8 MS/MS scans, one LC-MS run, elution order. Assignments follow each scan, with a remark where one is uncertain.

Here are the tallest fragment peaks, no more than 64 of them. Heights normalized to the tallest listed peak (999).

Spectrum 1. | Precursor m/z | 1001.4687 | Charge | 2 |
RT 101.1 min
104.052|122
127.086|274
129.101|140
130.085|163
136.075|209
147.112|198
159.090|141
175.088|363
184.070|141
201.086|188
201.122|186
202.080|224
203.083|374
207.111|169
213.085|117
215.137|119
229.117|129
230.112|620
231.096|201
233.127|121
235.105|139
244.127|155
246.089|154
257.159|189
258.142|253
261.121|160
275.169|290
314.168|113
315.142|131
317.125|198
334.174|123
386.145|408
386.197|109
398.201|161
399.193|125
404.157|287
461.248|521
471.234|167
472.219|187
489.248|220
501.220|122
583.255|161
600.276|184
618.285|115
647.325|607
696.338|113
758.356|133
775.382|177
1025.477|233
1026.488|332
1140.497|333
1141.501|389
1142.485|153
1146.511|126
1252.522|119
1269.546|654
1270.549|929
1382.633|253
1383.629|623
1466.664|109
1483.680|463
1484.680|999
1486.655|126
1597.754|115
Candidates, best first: {"AMNSLTIEDSYQWWQK selected as M+2": 0.99}
Bonds covered: 13 of 15
Organism: Blautia producta
Neutral mass: 2000.923 Da (M+2 peak)
Peak annotations:
104.052|122 = immonium M
127.086|274 = ?
129.101|140 = y1-H2O+
130.085|163 = y1-NH3+
136.075|209 = immonium Y
147.112|198 = y1+
159.090|141 = immonium W
175.088|363 = a2+
184.070|141 = NS-H2O internal
201.086|188 = ?
201.122|186 = SL internal
202.080|224 = NS internal
203.083|374 = b2+
207.111|169 = ?
213.085|117 = ?
215.137|119 = LT internal
229.117|129 = ?
230.112|620 = ?
231.096|201 = ?
233.127|121 = ?
235.105|139 = ?
244.127|155 = ?
246.089|154 = MN internal
257.159|189 = y2-H2O+
258.142|253 = y2-NH3+
261.121|160 = ?
275.169|290 = y2+
314.168|113 = ?
315.142|131 = QW internal
317.125|198 = b3+
334.174|123 = ?
386.145|408 = b4-H2O+
386.197|109 = ?
398.201|161 = ?
399.193|125 = ?
404.157|287 = b4+
461.248|521 = y3+
471.234|167 = ?
472.219|187 = ?
489.248|220 = ?
501.220|122 = QWW internal
583.255|161 = ?
600.276|184 = b6-H2O+
618.285|115 = b6+
647.325|607 = y4+
696.338|113 = ?
758.356|133 = y5-NH3+
775.382|177 = y5+
1025.477|233 = y7+
1026.488|332 = y7+ M+1
1140.497|333 = y8+
1141.501|389 = y8+ M+1
1142.485|153 = ?
1146.511|126 = ?
1252.522|119 = y9-NH3+
1269.546|654 = y9+
1270.549|929 = y9+ M+1
1382.633|253 = y10+
1383.629|623 = y10+ M+1
1466.664|109 = ?
1483.680|463 = y11+
1484.680|999 = y11+ M+1
1486.655|126 = ?
1597.754|115 = ?

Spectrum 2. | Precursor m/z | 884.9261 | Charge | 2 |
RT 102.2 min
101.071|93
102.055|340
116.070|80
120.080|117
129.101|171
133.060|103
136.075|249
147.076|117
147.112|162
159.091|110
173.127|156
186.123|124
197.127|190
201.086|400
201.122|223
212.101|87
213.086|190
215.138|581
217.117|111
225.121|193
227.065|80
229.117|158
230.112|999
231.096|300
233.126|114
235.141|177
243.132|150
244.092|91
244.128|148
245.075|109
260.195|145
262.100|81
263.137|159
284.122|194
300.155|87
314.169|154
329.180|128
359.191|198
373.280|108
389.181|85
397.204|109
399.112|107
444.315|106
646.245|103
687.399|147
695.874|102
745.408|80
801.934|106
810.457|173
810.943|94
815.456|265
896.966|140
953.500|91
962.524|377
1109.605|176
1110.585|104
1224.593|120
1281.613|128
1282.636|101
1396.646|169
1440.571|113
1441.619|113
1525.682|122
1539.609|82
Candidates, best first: {"EIEDGDFFQNEALLK selected as M+1": 0.99}
Bonds covered: 8 of 14
Organism: Blautia producta
Neutral mass: 1767.838 Da (M+1 peak)
Peak annotations:
101.071|93 = immonium Q
102.055|340 = a1+
116.070|80 = ?
120.080|117 = immonium F
129.101|171 = y1-H2O+
133.060|103 = ?
136.075|249 = ?
147.076|117 = ?
147.112|162 = y1+
159.091|110 = ?
173.127|156 = ?
186.123|124 = ?
197.127|190 = ?
201.086|400 = ?
201.122|223 = ?
212.101|87 = ?
213.086|190 = ?
215.138|581 = a2+
217.117|111 = ?
225.121|193 = b2-H2O+
227.065|80 = ?
229.117|158 = ?
230.112|999 = ?
231.096|300 = ?
233.126|114 = ?
235.141|177 = ?
243.132|150 = b2+
244.092|91 = ?
244.128|148 = ?
245.075|109 = ?
260.195|145 = y2+
262.100|81 = ?
263.137|159 = ?
284.122|194 = ?
300.155|87 = ?
314.169|154 = EAL internal
329.180|128 = ?
359.191|198 = ?
373.280|108 = y3+
389.181|85 = ?
397.204|109 = ?
399.112|107 = ?
444.315|106 = y4+
646.245|103 = ?
687.399|147 = y6+
695.874|102 = ?
745.408|80 = ?
801.934|106 = ?
810.457|173 = ?
810.943|94 = ?
815.456|265 = y7+
896.966|140 = ?
953.500|91 = ?
962.524|377 = y8+
1109.605|176 = ?
1110.585|104 = ?
1224.593|120 = ?
1281.613|128 = ?
1282.636|101 = ?
1396.646|169 = ?
1440.571|113 = ?
1441.619|113 = ?
1525.682|122 = ?
1539.609|82 = ?

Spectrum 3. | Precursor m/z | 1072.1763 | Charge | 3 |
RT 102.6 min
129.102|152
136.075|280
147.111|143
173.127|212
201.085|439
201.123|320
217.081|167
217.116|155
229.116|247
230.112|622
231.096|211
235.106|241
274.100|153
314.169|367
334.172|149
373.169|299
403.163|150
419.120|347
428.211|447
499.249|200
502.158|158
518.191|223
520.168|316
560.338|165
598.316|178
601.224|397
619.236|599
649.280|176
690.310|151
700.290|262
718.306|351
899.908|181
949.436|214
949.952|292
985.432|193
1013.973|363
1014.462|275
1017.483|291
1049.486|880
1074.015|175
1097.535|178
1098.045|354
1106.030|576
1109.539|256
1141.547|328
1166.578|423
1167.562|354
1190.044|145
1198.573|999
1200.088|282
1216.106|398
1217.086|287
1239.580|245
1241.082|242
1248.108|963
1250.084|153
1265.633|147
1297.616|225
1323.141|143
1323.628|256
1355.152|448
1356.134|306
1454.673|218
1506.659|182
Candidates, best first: {"VTDGMDVVNAIAEVQTDYSDRPM[Oxidation]EAQTIK selected as M+2": 0.98}
Bonds covered: 15 of 28
Organism: Blautia producta
Neutral mass: 3213.507 Da (M+2 peak)
Peak annotations:
129.102|152 = y1-H2O+
136.075|280 = immonium Y
147.111|143 = y1+
173.127|212 = a2+
201.085|439 = AE internal
201.123|320 = b2+
217.081|167 = TD internal
217.116|155 = ?
229.116|247 = EV internal
230.112|622 = QT internal
231.096|211 = ?
235.106|241 = ?
274.100|153 = TDG internal
314.169|367 = DVV internal
334.172|149 = ?
373.169|299 = b4+
403.163|150 = GMDV internal
419.120|347 = DGMD internal
428.211|447 = DVVN internal
499.249|200 = ?
502.158|158 = ?
518.191|223 = ?
520.168|316 = ?
560.338|165 = y5+
598.316|178 = ?
601.224|397 = b6-H2O+
619.236|599 = b6+
649.280|176 = ?
690.310|151 = a7+
700.290|262 = b7-H2O+
718.306|351 = b7+
899.908|181 = y15++
949.436|214 = y16++
949.952|292 = ?
985.432|193 = b10-NH3+
1013.973|363 = y17++
1014.462|275 = ?
1017.483|291 = y18-CH4SO++
1049.486|880 = y18++
1074.015|175 = ?
1097.535|178 = b11-H2O+
1098.045|354 = ?
1106.030|576 = y19++
1109.539|256 = ?
1141.547|328 = y20++
1166.578|423 = ?
1167.562|354 = ?
1190.044|145 = y21-NH3++
1198.573|999 = y21++
1200.088|282 = ?
1216.106|398 = y22-CH4SO++
1217.086|287 = ?
1239.580|245 = y22-NH3++
1241.082|242 = ?
1248.108|963 = y22++
1250.084|153 = ?
1265.633|147 = y23-CH4SO++
1297.616|225 = y23++
1323.141|143 = ?
1323.628|256 = ?
1355.152|448 = y24++
1356.134|306 = ?
1454.673|218 = y12+
1506.659|182 = ?

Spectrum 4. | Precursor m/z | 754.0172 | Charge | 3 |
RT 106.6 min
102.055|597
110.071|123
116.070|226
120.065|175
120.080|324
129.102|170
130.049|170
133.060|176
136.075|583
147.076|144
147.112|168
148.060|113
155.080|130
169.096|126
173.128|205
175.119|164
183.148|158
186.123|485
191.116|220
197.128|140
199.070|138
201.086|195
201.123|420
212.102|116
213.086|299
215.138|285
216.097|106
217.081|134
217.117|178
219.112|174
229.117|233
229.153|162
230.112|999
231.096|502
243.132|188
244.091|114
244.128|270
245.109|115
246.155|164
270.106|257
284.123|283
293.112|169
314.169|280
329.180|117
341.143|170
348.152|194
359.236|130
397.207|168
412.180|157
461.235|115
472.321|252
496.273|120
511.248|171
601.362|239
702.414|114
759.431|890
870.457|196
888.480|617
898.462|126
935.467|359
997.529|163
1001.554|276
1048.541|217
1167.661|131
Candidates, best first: {"AFNENMEEYELEGTELLAR selected as M+2": 0.95}
Bonds covered: 10 of 18
Organism: Blautia producta
Neutral mass: 2259.030 Da (M+2 peak)
Peak annotations:
102.055|597 = immonium E
110.071|123 = ?
116.070|226 = ?
120.065|175 = ?
120.080|324 = immonium F
129.102|170 = ?
130.049|170 = ?
133.060|176 = ?
136.075|583 = immonium Y
147.076|144 = ?
147.112|168 = ?
148.060|113 = ?
155.080|130 = ?
169.096|126 = ?
173.128|205 = ?
175.119|164 = y1+
183.148|158 = ?
186.123|485 = ?
191.116|220 = a2+
197.128|140 = ?
199.070|138 = ?
201.086|195 = ?
201.123|420 = ?
212.102|116 = ?
213.086|299 = ?
215.138|285 = ?
216.097|106 = ?
217.081|134 = ?
217.117|178 = ?
219.112|174 = b2+
229.117|233 = ?
229.153|162 = ?
230.112|999 = ?
231.096|502 = ?
243.132|188 = ?
244.091|114 = ?
244.128|270 = ?
245.109|115 = ?
246.155|164 = y2+
270.106|257 = ?
284.123|283 = ?
293.112|169 = ?
314.169|280 = ?
329.180|117 = ?
341.143|170 = ?
348.152|194 = ?
359.236|130 = y3+
397.207|168 = ?
412.180|157 = ?
461.235|115 = ?
472.321|252 = y4+
496.273|120 = ?
511.248|171 = ?
601.362|239 = y5+
702.414|114 = y6+
759.431|890 = y7+
870.457|196 = y8-H2O+
888.480|617 = y8+
898.462|126 = ?
935.467|359 = ?
997.529|163 = ?
1001.554|276 = y9+
1048.541|217 = ?
1167.661|131 = ?

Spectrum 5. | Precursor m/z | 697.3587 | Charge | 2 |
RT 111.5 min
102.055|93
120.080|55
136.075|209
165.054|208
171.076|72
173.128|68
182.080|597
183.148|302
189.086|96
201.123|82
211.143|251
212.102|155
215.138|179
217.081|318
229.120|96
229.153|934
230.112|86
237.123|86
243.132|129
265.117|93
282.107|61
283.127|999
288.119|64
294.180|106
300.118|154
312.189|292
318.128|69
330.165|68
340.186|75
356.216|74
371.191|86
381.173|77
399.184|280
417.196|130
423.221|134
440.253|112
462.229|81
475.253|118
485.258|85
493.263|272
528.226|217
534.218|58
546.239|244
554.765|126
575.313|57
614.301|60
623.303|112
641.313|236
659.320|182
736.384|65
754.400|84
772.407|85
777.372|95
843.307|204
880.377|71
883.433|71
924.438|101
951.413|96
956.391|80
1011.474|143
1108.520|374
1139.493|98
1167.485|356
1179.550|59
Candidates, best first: {"ESTVEIIEPITY": 0.99}
Bonds covered: 9 of 11
Organism: Blautia producta
Neutral mass: 1392.703 Da
Peak annotations:
102.055|93 = a1+
120.080|55 = ?
136.075|209 = immonium Y
165.054|208 = ?
171.076|72 = ?
173.128|68 = TV-CO internal
182.080|597 = y1+
183.148|302 = PI-CO internal
189.086|96 = a2+
201.123|82 = TV internal
211.143|251 = PI internal
212.102|155 = ?
215.138|179 = IT internal
217.081|318 = b2+
229.120|96 = ?
229.153|934 = ?
230.112|86 = ?
237.123|86 = ?
243.132|129 = EI internal
265.117|93 = y2-H2O+
282.107|61 = ?
283.127|999 = y2+
288.119|64 = ?
294.180|106 = PIT-H2O internal
300.118|154 = b3-H2O+
312.189|292 = PIT internal
318.128|69 = b3+
330.165|68 = TVE internal
340.186|75 = IEP internal
356.216|74 = EII internal
371.191|86 = ?
381.173|77 = ?
399.184|280 = b4-H2O+
417.196|130 = b4+
423.221|134 = ?
440.253|112 = ?
462.229|81 = ?
475.253|118 = y4-H2O+
485.258|85 = EIIE internal
493.263|272 = y4+
528.226|217 = b5-H2O+
534.218|58 = ?
546.239|244 = b5+
554.765|126 = ?
575.313|57 = ?
614.301|60 = ?
623.303|112 = ?
641.313|236 = b6-H2O+
659.320|182 = b6+
736.384|65 = ?
754.400|84 = b7-H2O+
772.407|85 = b7+
777.372|95 = ?
843.307|204 = ?
880.377|71 = ?
883.433|71 = b8-H2O+
924.438|101 = ?
951.413|96 = ?
956.391|80 = ?
1011.474|143 = ?
1108.520|374 = ?
1139.493|98 = ?
1167.485|356 = ?
1179.550|59 = ?

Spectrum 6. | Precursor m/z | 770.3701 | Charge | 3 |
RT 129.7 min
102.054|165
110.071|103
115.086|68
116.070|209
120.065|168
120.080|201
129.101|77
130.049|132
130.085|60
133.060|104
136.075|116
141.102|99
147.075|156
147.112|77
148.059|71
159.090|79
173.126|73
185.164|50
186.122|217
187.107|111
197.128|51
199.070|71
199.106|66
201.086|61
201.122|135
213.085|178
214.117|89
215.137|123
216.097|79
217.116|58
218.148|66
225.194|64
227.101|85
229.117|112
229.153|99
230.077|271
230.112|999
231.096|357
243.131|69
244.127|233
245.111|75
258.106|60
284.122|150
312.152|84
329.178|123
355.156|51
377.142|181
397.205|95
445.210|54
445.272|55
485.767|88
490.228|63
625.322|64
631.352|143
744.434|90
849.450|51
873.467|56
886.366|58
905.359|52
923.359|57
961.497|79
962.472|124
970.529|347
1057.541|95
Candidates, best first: {"DNFIQEIDM[Oxidation]ESPEIWLNAK selected as M+1": 0.98}
Bonds covered: 9 of 18
Organism: Blautia producta
Neutral mass: 2308.088 Da (M+1 peak)
Peak annotations:
102.054|165 = immonium E
110.071|103 = ?
115.086|68 = ?
116.070|209 = ?
120.065|168 = ?
120.080|201 = immonium F
129.101|77 = y1-H2O+
130.049|132 = ?
130.085|60 = y1-NH3+
133.060|104 = ?
136.075|116 = ?
141.102|99 = ?
147.075|156 = ?
147.112|77 = y1+
148.059|71 = ?
159.090|79 = immonium W
173.126|73 = ?
185.164|50 = ?
186.122|217 = ?
187.107|111 = ?
197.128|51 = ?
199.070|71 = ?
199.106|66 = ?
201.086|61 = ?
201.122|135 = y2-NH3+
213.085|178 = ?
214.117|89 = ?
215.137|123 = ?
216.097|79 = ?
217.116|58 = ?
218.148|66 = y2+
225.194|64 = ?
227.101|85 = ?
229.117|112 = ?
229.153|99 = ?
230.077|271 = b2+
230.112|999 = ?
231.096|357 = ?
243.131|69 = ?
244.127|233 = ?
245.111|75 = ?
258.106|60 = ?
284.122|150 = ?
312.152|84 = ?
329.178|123 = ?
355.156|51 = ?
377.142|181 = b3+
397.205|95 = ?
445.210|54 = ?
445.272|55 = y4+
485.767|88 = y8++
490.228|63 = b4+
625.322|64 = ?
631.352|143 = y5+
744.434|90 = y6+
849.450|51 = ?
873.467|56 = ?
886.366|58 = ?
905.359|52 = ?
923.359|57 = ?
961.497|79 = ?
962.472|124 = ?
970.529|347 = y8+
1057.541|95 = ?

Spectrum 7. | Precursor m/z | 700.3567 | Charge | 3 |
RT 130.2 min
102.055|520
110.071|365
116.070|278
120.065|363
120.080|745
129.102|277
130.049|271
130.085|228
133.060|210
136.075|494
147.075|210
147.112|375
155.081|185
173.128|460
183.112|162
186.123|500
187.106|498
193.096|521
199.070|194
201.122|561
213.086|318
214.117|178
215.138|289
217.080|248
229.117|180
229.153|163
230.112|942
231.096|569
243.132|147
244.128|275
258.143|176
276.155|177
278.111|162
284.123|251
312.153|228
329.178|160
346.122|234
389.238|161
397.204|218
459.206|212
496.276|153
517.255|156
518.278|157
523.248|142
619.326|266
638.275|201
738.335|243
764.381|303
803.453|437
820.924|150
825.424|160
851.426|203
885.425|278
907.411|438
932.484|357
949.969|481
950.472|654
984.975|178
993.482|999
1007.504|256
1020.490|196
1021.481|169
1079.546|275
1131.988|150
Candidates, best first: no peptide assigned
Neutral mass: 2098.048 Da

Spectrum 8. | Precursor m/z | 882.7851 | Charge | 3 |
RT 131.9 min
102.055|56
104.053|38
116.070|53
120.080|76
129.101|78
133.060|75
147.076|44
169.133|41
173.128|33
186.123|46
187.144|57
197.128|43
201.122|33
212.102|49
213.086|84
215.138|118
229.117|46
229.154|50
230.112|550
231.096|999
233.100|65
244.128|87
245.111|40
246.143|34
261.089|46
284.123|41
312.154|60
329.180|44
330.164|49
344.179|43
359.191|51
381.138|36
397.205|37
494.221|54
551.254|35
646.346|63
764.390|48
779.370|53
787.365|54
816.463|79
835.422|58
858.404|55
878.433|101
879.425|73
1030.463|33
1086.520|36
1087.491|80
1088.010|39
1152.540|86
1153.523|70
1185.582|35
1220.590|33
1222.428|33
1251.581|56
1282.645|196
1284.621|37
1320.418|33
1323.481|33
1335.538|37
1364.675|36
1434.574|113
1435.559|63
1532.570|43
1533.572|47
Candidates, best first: {"LHVEN[Deamidated]GIAMEGVLPVDIAWGYFSK": 0.80}
Neutral mass: 2645.333 Da
Peak annotations:
102.055|56 = immonium E
104.053|38 = immonium M
116.070|53 = ?
120.080|76 = immonium F
129.101|78 = y1-H2O+
133.060|75 = ?
147.076|44 = ?
169.133|41 = ?
173.128|33 = ?
186.123|46 = ?
187.144|57 = ?
197.128|43 = ?
201.122|33 = ?
212.102|49 = ?
213.086|84 = ?
215.138|118 = ?
229.117|46 = ?
229.154|50 = ?
230.112|550 = ?
231.096|999 = ?
233.100|65 = ?
244.128|87 = ?
245.111|40 = ?
246.143|34 = ?
261.089|46 = ?
284.123|41 = ?
312.154|60 = ?
329.180|44 = ?
330.164|49 = ?
344.179|43 = ?
359.191|51 = ?
381.138|36 = ?
397.205|37 = ?
494.221|54 = ?
551.254|35 = ?
646.346|63 = ?
764.390|48 = b7+
779.370|53 = ?
787.365|54 = y6+
816.463|79 = ?
835.422|58 = b8+
858.404|55 = y7+
878.433|101 = ?
879.425|73 = ?
1030.463|33 = ?
1086.520|36 = y9+
1087.491|80 = ?
1088.010|39 = ?
1152.540|86 = b11+
1153.523|70 = ?
1185.582|35 = y10+
1220.590|33 = ?
1222.428|33 = ?
1251.581|56 = b12+
1282.645|196 = y11+
1284.621|37 = ?
1320.418|33 = ?
1323.481|33 = ?
1335.538|37 = ?
1364.675|36 = b13+
1434.574|113 = ?
1435.559|63 = ?
1532.570|43 = ?
1533.572|47 = ?

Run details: Sample from Blautia producta ATCC 27340 = DSM 2950. These conditions combined YCFA or BHI medium, different pH values and supplements (yeast extract, short-chain fatty acids or LPS). Full proteomes and low-molecular-weight fractions (after acidic or basic depletion of large proteins) were analysed by bottom-up proteomics, and two conditions were also analysed by top-down proteomics. The sample: strain: DSM 2950; genome: CP039126; material: cells; time: exponential phase; medium: YCFA; extract: low-molecular-weight fraction, basic depletion (ACN/TEAB). Proteolysis was carried out with trypsin. Fragmented using HCD.